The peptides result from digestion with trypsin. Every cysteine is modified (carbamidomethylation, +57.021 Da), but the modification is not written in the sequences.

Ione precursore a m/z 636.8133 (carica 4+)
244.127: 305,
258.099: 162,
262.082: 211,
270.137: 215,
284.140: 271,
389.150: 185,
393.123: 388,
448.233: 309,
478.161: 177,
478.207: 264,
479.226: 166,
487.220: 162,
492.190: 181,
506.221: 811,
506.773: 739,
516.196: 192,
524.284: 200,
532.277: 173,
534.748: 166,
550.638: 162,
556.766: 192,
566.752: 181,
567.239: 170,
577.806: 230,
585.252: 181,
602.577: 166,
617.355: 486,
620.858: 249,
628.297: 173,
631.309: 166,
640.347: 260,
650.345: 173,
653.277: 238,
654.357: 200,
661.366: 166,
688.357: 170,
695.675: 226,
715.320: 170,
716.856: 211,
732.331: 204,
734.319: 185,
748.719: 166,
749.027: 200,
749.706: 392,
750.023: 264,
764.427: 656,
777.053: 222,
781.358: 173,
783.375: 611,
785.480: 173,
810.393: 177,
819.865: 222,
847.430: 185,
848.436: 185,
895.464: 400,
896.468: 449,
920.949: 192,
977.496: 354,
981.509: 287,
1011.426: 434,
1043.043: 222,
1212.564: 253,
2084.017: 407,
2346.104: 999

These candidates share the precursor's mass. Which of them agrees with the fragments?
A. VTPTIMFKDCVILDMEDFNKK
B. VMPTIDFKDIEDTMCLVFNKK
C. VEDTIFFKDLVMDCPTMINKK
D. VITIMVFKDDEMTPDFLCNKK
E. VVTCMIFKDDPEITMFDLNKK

E, sequence VVTCMIFKDDPEITMFDLNKK. Number of matched b and y ions: 1 for A, 0 for B, 1 for C, 0 for D and 11 for E.

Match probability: 0.99
What each peak is: {"y5+": 617.355, "y6+": 764.427, "y7+": 895.464, "y7++": 448.233, "y13++": 783.375, "y14++": 847.430, "y15++": 920.949, "y16++": 977.496, "y17+++": 695.675, "y18+++": 749.027, "y19+": 2346.104, "y12-H2O++": 716.856, "TCM internal": 393.123, "VTCM internal": 492.190, "FKDD internal": 506.221, "y7+ isotope": 896.468}